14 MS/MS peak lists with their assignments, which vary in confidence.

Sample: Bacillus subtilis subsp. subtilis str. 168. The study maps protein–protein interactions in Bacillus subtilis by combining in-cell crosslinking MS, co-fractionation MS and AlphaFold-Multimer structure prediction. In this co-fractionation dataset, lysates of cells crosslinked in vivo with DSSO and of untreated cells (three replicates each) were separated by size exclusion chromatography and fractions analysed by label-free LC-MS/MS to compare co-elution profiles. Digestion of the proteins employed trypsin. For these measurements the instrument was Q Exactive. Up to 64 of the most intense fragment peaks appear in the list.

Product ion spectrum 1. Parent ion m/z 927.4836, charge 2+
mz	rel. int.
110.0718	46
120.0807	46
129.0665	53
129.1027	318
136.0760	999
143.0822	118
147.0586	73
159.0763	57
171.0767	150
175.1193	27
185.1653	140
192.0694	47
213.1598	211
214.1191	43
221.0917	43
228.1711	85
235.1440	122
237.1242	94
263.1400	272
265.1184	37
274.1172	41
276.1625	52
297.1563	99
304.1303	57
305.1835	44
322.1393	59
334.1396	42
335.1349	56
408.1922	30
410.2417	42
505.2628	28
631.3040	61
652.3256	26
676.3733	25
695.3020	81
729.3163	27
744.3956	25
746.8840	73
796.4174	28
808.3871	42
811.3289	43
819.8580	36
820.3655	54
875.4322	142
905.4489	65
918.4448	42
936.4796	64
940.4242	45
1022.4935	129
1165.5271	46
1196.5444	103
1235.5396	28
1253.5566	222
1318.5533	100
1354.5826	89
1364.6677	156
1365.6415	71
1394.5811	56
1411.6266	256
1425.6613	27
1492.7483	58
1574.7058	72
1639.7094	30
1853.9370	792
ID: VYVKGELEGINFGE[Methyl]SAK (moderate)
Peak annotations:
305.1835 y3 +SAK
505.2628 y5 +GE[Methyl]
652.3256 y6 +F
936.4796 y9 +GIN
1364.6677 y13
1492.7483 y14 +K
746.8840 y14²⁺
796.4174 y15²⁺ +V
263.1400 b2 +VY
676.3733 b6
129.1027 y1-H2O
235.1440 a2
120.0807 immonium F
136.0760 immonium Y

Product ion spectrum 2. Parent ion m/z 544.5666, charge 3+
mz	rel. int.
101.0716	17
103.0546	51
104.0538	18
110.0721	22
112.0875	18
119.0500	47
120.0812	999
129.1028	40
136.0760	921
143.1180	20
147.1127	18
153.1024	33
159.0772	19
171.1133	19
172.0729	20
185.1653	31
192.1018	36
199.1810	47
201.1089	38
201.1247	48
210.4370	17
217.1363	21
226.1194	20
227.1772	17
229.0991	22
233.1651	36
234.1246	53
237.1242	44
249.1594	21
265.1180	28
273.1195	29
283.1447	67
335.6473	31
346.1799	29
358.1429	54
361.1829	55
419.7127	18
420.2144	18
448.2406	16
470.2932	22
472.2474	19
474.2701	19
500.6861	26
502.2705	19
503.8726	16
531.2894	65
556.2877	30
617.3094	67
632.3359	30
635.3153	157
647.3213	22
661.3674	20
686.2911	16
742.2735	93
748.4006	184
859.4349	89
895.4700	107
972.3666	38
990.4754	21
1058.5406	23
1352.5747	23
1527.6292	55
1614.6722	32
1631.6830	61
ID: NFDVLDEETGLADR with a calcium ion in place of two protons (+37.947 Da) (unlocalised) (low)
Peak annotations:
361.1829 y3 +ADR
474.2701 y4 +L
531.2894 y5 +G
632.3359 y6 +T
742.2735 b6
273.1195 y2-NH3
1352.5747 y12-H2O
234.1246 a2
1631.6830 precursor
112.0875 immonium R-NH3
120.0812 immonium F

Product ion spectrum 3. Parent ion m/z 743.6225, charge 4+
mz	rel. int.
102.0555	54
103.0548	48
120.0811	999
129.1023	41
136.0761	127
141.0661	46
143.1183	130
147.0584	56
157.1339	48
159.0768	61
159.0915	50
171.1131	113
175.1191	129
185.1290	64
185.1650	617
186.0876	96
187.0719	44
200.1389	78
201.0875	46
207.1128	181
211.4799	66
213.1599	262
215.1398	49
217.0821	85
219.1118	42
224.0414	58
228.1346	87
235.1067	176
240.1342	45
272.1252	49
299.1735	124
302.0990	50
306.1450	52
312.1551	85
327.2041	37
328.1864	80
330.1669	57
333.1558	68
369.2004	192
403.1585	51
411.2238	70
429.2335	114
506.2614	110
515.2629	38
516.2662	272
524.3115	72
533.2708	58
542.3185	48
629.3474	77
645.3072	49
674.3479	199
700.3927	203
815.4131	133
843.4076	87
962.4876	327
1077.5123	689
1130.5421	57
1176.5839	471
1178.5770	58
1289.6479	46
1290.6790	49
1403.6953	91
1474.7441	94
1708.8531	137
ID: VIDTLGEDFTGLSFANLVDFDALFGHR isolated at M+2 (very high)
Monoisotopic mass: 2968.4607 Da
Share of listed intensity explained: 86%
Taxon: Bacillus subtilis
Peak annotations:
175.1191 y1 +R
369.2004 y3 +GH
516.2662 y4 +F
629.3474 y5 +L
700.3927 y6 +A
815.4131 y7 +D
962.4876 y8 +F
1077.5123 y9 +D
1176.5839 y10 +V
1289.6479 y11 +L
1403.6953 y12 +N
1474.7441 y13 +A
1708.8531 y15 +SF
213.1599 b2 +VI
328.1864 b3 +D
429.2335 b4 +T
542.3185 b5 +L
843.4076 b8 +GED
411.2238 b4-H2O
524.3115 b5-H2O
1130.5421 b11-H2O
185.1650 a2
141.0661 int. TG-H2O
143.1183 int. LG-CO
157.1339 int. AL-CO
159.0768 int. TG
171.1131 int. LG
185.1290 int. AL
186.0876 int. AN
187.0719 int. GE
200.1389 int. NL-CO
207.1128 int. SF-CO
215.1398 int. TL
217.0821 int. DT
219.1118 int. FA
228.1346 int. NL
235.1067 int. SF
299.1735 int. ANL
302.0990 int. GED
306.1450 int. FTG
312.1551 int. IDT-H2O
327.2041 int. NLV
330.1669 int. IDT
333.1558 int. FAN
102.0555 immonium E
120.0811 immonium F

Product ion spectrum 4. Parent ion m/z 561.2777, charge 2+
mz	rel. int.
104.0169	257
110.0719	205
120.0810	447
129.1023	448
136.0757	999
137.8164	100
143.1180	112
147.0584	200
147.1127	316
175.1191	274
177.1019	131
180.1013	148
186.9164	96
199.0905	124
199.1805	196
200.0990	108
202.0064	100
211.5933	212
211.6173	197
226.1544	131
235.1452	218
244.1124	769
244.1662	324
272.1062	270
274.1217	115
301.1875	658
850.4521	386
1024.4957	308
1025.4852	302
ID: PC[+71.0371]C[+71.0371]VYIGPK (high)
Taxon: Bacillus subtilis
Peak annotations:
147.1127 y1 +K
244.1662 y2 +P
301.1875 y3 +G
850.4521 y7
1024.4957 y8 +C[+71.0371]
272.1062 b2 +PC[+71.0371]
129.1023 y1-H2O
226.1544 y2-H2O
244.1124 a2
274.1217 int. C[+71.0371]V
136.0757 immonium Y

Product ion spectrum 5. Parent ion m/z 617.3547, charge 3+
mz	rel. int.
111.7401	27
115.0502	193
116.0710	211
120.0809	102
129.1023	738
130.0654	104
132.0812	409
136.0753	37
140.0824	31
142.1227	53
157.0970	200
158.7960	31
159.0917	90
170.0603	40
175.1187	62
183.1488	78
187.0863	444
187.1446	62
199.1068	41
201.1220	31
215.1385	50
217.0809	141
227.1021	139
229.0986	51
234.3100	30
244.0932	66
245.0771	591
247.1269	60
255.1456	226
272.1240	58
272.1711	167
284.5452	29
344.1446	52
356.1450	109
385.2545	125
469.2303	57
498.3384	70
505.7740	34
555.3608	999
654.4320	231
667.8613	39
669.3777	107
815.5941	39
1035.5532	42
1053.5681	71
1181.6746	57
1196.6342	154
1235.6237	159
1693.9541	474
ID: GVDQIRPLSSE[Methyl]VGLLPR (high)
Monoisotopic mass: 1849.0421 Da
Share of listed intensity explained: 51%
Taxon: Bacillus subtilis
Peak annotations:
175.1187 y1 +R
272.1711 y2 +P
385.2545 y3 +L
498.3384 y4 +L
555.3608 y5 +G
654.4320 y6 +V
1693.9541 y15
157.0970 b2 +GV
272.1240 b3 +D
1053.5681 b10
1196.6342 b11 +E[Methyl]
255.1456 y2-NH3
1035.5532 b10-H2O
667.8613 b13-H2O²⁺
129.1023 a2
201.1220 int. LS
244.0932 int. DQ

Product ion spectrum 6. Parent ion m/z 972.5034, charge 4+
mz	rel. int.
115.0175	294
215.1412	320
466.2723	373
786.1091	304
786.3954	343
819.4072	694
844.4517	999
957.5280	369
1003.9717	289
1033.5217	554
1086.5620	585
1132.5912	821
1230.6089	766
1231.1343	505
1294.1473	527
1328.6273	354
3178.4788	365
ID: RTEIVTSGLETIEDEDLIERENIVVTLTHN[Deamidated]GYVK (low)
Peak annotations:
466.2723 y4
819.4072 y7 +THN[Deamidated]
1033.5217 y9 +TL
1132.5912 y10 +V
1294.1473 y22²⁺
844.4517 b8
957.5280 b9 +L
1086.5620 b10 +E

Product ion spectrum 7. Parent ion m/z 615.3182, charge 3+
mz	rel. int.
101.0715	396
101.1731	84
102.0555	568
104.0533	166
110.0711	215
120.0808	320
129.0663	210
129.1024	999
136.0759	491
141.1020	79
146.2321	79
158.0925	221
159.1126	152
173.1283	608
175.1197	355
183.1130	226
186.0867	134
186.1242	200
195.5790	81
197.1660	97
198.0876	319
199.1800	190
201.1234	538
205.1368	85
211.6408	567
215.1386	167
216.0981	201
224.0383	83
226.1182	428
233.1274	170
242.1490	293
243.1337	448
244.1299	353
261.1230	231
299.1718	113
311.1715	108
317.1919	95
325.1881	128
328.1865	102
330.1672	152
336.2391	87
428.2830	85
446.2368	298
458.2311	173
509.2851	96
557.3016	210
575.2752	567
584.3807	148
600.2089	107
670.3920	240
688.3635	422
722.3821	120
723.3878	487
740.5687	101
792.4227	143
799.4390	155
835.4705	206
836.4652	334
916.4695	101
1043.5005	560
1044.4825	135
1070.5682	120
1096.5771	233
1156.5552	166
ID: R[Methyl]GDITIEEDLIEEAAR (low); RGD[Methyl]ITIEEDLIEEAAR (very low)
Too few site-determining ions to place the modification firmly.
Taxon: Bacillus subtilis
Peak annotations, taking the likeliest candidate:
175.1197 y1 +R
317.1919 y3 +AA
446.2368 y4 +E
575.2752 y5 +E
688.3635 y6 +I
916.4695 y8 +DL
557.3016 b5
670.3920 b6 +I
799.4390 b7 +E
1043.5005 b9 +ED
158.0925 y1-NH3
1156.5552 y10-H2O
330.1672 int. DIT
102.0555 immonium E

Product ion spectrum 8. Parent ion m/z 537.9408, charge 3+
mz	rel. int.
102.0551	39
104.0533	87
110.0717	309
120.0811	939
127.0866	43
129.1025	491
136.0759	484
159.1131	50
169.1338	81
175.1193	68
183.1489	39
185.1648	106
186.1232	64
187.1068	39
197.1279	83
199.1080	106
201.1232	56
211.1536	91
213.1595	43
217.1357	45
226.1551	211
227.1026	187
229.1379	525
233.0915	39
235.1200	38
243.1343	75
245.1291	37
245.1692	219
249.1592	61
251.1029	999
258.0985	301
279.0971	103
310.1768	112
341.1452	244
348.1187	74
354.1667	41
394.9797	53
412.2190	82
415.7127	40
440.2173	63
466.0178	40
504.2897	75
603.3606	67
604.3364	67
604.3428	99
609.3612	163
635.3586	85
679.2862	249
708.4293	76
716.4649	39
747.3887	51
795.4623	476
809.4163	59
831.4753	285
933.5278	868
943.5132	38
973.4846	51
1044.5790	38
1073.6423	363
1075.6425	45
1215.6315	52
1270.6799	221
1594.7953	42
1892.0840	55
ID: no confident match

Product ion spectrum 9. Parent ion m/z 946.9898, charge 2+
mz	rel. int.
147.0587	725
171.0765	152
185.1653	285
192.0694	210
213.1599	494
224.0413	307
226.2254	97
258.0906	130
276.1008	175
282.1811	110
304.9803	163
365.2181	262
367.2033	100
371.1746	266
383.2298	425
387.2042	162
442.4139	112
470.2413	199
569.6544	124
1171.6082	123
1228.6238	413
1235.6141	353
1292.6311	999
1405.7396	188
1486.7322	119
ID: IVC[+71.0371]TIGPASESIE[+14.0157]M[+15.9949]LTK (very low); IVC[+71.0371]TIGPASE[+14.0157]SIEM[+15.9949]LTK (very low)
Too few site-determining ions to place the modification firmly.
Peak annotations, taking the likeliest candidate:
1235.6141 y11
1292.6311 y12 +G
1405.7396 y13 +I
213.1599 b2 +IV
387.2042 b3 +C[+71.0371]
1171.6082 y11-CH4SO
470.2413 b4-H2O
185.1653 a2
258.0906 int. C[+71.0371]T-H2O
276.1008 int. C[+71.0371]T

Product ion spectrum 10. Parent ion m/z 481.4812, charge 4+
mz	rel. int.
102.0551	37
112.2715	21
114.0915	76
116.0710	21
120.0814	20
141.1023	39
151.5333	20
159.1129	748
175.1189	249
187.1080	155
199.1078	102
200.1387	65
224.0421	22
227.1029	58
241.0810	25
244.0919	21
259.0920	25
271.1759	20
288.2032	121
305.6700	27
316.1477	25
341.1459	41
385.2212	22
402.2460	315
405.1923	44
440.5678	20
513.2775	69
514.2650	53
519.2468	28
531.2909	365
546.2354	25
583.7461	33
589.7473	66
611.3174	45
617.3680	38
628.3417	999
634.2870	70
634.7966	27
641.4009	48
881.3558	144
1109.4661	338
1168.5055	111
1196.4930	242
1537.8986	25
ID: SVEELVADLDSVPENIR plus a calcium ion in place of two protons (+37.947 Da), site not determined (high)
Taxon: Bacillus subtilis
Peak annotations:
175.1189 y1 +R
288.2032 y2 +I
402.2460 y3 +N
531.2909 y4 +E
628.3417 y5 +P
187.1080 b2 +SV
316.1477 b3 +E
881.3558 b8
1109.4661 b10 +LD
1196.4930 b11 +S
271.1759 y2-NH3
385.2212 y3-NH3
513.2775 y4-H2O
514.2650 y4-NH3
611.3174 y5-NH3
305.6700 y5-H2O²⁺
159.1129 a2
1168.5055 a11
199.1078 int. PE-CO
227.1029 int. PE
244.0919 int. EN
341.1459 int. PEN
102.0551 immonium E

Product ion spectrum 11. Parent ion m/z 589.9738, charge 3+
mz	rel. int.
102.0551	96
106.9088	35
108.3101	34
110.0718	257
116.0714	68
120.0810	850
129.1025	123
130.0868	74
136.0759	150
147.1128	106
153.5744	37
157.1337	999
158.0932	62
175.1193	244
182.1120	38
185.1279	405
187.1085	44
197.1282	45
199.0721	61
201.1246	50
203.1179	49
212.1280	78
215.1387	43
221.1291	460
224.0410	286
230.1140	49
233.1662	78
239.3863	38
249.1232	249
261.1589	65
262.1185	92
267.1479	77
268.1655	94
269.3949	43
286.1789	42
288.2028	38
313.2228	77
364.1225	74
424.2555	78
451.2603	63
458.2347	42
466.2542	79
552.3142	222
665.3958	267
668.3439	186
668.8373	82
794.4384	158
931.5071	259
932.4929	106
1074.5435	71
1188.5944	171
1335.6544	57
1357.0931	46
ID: ALTFFNE[Methyl]HELTYLR (high)
Monoisotopic mass: 1766.8992 Da
Share of listed intensity explained: 74%
Taxon: Bacillus subtilis
Peak annotations:
175.1193 y1 +R
288.2028 y2 +L
451.2603 y3 +Y
552.3142 y4 +T
665.3958 y5 +L
794.4384 y6 +E
931.5071 y7 +H
466.2542 y7²⁺
1074.5435 y8 +E[Methyl]
1188.5944 y9 +N
1335.6544 y10 +F
668.3439 y10²⁺
185.1279 b2 +AL
286.1789 b3 +T
158.0932 y1-NH3
268.1655 b3-H2O
157.1337 a2
197.1282 int. LT-H2O
215.1387 int. LT
221.1291 int. TF-CO
249.1232 int. TF
262.1185 int. FN
102.0551 immonium E
110.0718 immonium H
120.0810 immonium F
136.0759 immonium Y

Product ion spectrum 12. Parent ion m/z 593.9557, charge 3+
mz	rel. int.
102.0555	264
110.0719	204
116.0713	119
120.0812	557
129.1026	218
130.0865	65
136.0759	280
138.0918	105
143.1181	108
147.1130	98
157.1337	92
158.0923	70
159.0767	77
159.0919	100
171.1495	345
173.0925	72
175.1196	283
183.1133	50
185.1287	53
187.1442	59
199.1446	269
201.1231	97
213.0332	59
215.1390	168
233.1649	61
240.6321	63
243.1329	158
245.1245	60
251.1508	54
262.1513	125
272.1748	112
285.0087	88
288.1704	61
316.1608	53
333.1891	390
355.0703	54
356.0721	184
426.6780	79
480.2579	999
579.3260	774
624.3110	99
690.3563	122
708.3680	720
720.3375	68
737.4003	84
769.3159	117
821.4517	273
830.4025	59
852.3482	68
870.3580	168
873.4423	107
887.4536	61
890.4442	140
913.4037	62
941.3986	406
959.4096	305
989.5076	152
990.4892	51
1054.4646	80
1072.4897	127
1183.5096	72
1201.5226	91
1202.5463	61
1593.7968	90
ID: EGN[Deamidated]ERAETALEVFASR (high)
Monoisotopic mass: 1778.8435 Da
Share of listed intensity explained: 61%
Taxon: Bacillus subtilis
Peak annotations:
175.1196 y1 +R
262.1513 y2 +S
333.1891 y3 +A
480.2579 y4 +F
240.6321 y4²⁺
579.3260 y5 +V
708.3680 y6 +E
821.4517 y7 +L
1593.7968 y14
959.4096 b9
1072.4897 b10 +L
158.0923 y1-NH3
245.1245 y2-NH3
316.1608 y3-NH3
690.3563 y6-H2O
769.3159 b7-H2O
870.3580 b8-H2O
941.3986 b9-H2O
102.0555 a1
159.0767 a2
157.1337 int. AL-CO
173.0925 int. TA
185.1287 int. AL
215.1390 int. LE-CO
243.1329 int. LE
120.0812 immonium F

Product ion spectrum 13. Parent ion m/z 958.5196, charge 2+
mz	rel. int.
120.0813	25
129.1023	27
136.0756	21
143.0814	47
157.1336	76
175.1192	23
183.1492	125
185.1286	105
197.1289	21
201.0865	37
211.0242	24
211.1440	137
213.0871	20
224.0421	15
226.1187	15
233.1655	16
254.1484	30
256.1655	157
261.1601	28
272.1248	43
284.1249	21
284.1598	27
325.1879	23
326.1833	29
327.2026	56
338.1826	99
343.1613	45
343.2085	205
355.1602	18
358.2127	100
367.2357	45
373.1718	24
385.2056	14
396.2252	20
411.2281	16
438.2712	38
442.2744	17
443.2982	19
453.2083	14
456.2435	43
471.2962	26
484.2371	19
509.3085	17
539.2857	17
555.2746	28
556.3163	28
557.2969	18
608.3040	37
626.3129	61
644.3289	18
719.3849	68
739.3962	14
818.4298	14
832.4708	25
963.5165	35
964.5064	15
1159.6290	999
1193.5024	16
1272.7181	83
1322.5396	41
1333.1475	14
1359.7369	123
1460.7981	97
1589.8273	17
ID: AIAAETSLPVMLYNVPGR[Methyl] (low)
Peak annotations:
343.2085 y3 +PGR[Methyl]
442.2744 y4 +V
556.3163 y5 +N
719.3849 y6 +Y
832.4708 y7 +L
963.5165 y8 +M
1159.6290 y10 +PV
1272.7181 y11 +L
1359.7369 y12 +S
1460.7981 y13 +T
1589.8273 y14 +E
185.1286 b2 +AI
256.1655 b3 +A
327.2026 b4 +A
456.2435 b5 +E
557.2969 b6 +T
644.3289 b7 +S
326.1833 y3-NH3
539.2857 b6-H2O
626.3129 b7-H2O
739.3962 b8-H2O
157.1336 a2
143.0814 int. AA
183.1492 int. LP-CO
197.1289 int. PV
201.0865 int. AE
211.1440 int. LP
254.1484 int. VPG
272.1248 int. AAE
373.1718 int. AAET
385.2056 int. IAAE
136.0756 immonium Y

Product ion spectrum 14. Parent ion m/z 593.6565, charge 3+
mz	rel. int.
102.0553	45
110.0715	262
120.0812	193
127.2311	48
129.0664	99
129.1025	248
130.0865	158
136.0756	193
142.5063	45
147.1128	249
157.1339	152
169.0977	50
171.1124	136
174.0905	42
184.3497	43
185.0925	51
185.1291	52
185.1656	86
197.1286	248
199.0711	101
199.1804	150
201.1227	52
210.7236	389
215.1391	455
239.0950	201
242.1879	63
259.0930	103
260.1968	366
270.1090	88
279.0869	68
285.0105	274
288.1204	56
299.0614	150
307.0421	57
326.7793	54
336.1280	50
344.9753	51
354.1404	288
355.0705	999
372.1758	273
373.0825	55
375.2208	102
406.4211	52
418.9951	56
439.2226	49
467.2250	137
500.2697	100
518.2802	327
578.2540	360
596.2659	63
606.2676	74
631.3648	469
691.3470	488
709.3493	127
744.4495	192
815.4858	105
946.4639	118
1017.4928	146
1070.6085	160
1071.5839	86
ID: EISEHIPSAALIE[Methyl]DIK (high)
Monoisotopic mass: 1777.9462 Da
Share of listed intensity explained: 53%
Taxon: Bacillus subtilis
Peak annotations:
147.1128 y1 +K
260.1968 y2 +I
375.2208 y3 +D
518.2802 y4 +E[Methyl]
631.3648 y5 +I
744.4495 y6 +L
815.4858 y7 +A
1070.6085 y10 +PSA
596.2659 b5
709.3493 b6 +I
129.1025 y1-H2O
130.0865 y1-NH3
242.1879 y2-H2O
500.2697 y4-H2O
578.2540 b5-H2O
946.4639 b9-H2O
1017.4928 b10-H2O
102.0553 a1
215.1391 a2
157.1339 int. AL-CO
185.0925 int. PS
185.1291 int. AL
201.1227 int. IS
259.0930 int. E[Methyl]D
336.1280 int. SEH-H2O
354.1404 int. SEH
372.1758 int. IE[Methyl]D
467.2250 int. ISEH
110.0715 immonium H